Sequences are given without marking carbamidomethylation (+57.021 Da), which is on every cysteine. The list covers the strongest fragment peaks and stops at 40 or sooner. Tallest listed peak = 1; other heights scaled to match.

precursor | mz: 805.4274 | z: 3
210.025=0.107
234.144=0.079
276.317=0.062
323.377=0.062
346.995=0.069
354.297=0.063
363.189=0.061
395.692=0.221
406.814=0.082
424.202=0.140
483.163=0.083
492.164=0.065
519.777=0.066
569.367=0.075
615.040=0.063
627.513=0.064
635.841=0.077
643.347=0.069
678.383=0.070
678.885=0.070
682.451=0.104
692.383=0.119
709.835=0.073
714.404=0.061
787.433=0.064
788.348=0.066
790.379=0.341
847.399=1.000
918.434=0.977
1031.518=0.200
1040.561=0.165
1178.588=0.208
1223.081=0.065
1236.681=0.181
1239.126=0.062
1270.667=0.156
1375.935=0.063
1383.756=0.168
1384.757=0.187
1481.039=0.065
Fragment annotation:
847.399: y8
918.434: y9
790.379: y7
395.692: y7++
1178.588: y11
1031.518: y10
1384.757: b13 M+1
1236.681: b12
1383.756: b13
1040.561: b10
424.202: y8++
692.383: b13++
682.451: b6
234.144: y2
569.367: b5
363.189: y3
Hits:
* VKDIIIGGDEPVFIAGPCAVESK (confidence 0.90)
Modifications: only the fixed ones | Calculated mass: 2413.2563 Da | Error: +1.7 ppm | Protein match: Phospho-2-dehydro-3-deoxyheptonate aldolase (aroF, A0A916NUH4) | Protein positions: 90-112 | Measured neutral mass: 2413.260 Da | Order not fixed by the main ion series: V1-I5, G7-E10, P11-V12, P17-V20, S22-K23

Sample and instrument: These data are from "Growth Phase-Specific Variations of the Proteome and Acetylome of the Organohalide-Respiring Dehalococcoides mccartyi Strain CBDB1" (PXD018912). Source organism: Dehalococcoides mccartyi CBDB1. Conditions of this sample: strain: CBDB1; material: cells; medium: carbonate-buffered synthetic medium with acetate, hydrogen and 1,2,3-trichlorobenzene. Cleaved with trypsin.